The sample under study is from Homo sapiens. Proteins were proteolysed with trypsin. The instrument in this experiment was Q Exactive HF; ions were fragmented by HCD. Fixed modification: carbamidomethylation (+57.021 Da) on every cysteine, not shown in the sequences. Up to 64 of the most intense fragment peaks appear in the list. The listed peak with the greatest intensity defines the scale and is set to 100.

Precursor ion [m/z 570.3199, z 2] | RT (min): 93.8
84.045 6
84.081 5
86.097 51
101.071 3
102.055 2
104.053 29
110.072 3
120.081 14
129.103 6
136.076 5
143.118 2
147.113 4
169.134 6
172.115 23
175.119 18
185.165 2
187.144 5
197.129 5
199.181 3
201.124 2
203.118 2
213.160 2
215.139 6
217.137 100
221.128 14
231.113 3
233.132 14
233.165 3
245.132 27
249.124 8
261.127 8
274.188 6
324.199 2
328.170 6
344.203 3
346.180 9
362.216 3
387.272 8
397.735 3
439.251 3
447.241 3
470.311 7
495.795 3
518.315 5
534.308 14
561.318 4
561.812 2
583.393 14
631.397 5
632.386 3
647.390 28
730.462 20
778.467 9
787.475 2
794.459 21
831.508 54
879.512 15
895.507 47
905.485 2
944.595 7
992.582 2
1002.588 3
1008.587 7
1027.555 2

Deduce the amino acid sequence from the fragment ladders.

Neutral mass 1138.625 Da (precursor m/z 570.3199, 2+).

y ions: C-terminus first, starting mass water plus a proton (19.018):
y1 175.119: +156.101 = R
y2 274.188: +99.069 = V
y3 387.272: +113.084 = L/I
y4 534.308: +147.036 = M(+15.99)
y5 647.390: +113.082 = L/I
y6 794.459: +147.069 = F
y7 895.507: +101.048 = T
y8 1008.587: +113.080 = L/I
Step from the last y ion to MH+: 131.05 = M

b ladder (N-terminus first), start = proton (1.007):
b2 245.132: +244.125 = tentatively F + P, or L/I + M, order unknown
b3 346.180: +101.048 = T

Calculated mass 1138.624 Da; matched peptide MLTFLM[Oxidation]LVR. Note that the steps do not separate L from I.

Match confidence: confident
Identified fragments: 175.119: y1, 274.188: y2, 387.272: y3, 534.308: y4, 647.390: y5, 324.199: y5^2, 794.459: y6, 397.735: y6^2, 895.507: y7, 1008.587: y8, 245.132: b2, 346.180: b3, 470.311: y4-64, 583.393: y5-64, 730.462: y6-64, 831.508: y7-64, 439.251: y7-18^2, 944.595: y8-64, 495.795: y8-18^2, 328.170: b3-18, 217.137: a2, 561.318: prec-18^2, 561.812: prec-17^2, 185.165: internal LV-28, 187.144: internal LT-28, 197.129: internal LT-18, 213.160: internal LV, 215.139: internal LT, 221.128: internal TF-28, 231.113: internal TF-18, 233.132: internal LM[Oxidation]-28, 249.124: internal TF, 261.127: internal LM[Oxidation], 86.097: Imm-L/I, 104.053: Imm-M, 120.081: Imm-F